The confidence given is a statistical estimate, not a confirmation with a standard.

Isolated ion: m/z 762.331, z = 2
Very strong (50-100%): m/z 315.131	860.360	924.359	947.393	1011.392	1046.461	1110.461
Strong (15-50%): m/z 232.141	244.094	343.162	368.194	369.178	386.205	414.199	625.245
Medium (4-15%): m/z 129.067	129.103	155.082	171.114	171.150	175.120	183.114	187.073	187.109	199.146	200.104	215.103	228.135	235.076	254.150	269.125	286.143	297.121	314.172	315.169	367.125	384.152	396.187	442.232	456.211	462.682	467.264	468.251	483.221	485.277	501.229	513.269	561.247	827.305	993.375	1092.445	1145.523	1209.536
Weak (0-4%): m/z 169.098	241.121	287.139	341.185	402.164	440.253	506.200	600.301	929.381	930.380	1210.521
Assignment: AGADVVSPSDMM[Oxidation]DGR - possible or AGADVVSPSDM[Oxidation]MDGR - possible
The doubt is over which residue is modified.
Precursor neutral mass: 1522.647 Da
Annotation, taking the likeliest candidate: 1011.39 y9+ | 947.39 y9-CH4SO+ | 924.36 y8+ | 315.13 b4+ | 1110.46 y10+ | 860.36 y8-CH4SO+ | 1046.46 y10-CH4SO+ | 414.20 b5+ | 386.21 a5+ | 232.14 y2+ | 625.25 y5+ | 244.09 int GAD | 343.16 int GADV | 561.25 y5-CH4SO+ | 200.10 b3+ | 396.19 b5-H2O+ | 129.07 b2+ | 187.11 int VS | 215.10 int DV | 485.28 a6+ | 513.27 b6+ | 175.12 y1+ | 1209.54 y11+ | 827.31 y7+ | 286.14 int ADV | 462.68 y8++ | 993.38 y9-H2O+ | 297.12 b4-H2O+ | 1145.52 y11-CH4SO+ | 171.15 int VV-CO | 314.17 int DVV | 1092.45 y10-H2O+ | 187.07 int AD | 199.15 int VV | 169.10 int VS-H2O | 600.30 b7+ | 506.20 y9++

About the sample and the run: Sample: Arabidopsis thaliana. Experimental condition: strain: Col-0; genotype: wild type; material: seedlings (cotyledons); treatment: none (no lincomycin); time: 6 days after sowing; extract: soluble protein fraction. Protein cleavage by trypsin. Mass spectrometer used: Q Exactive.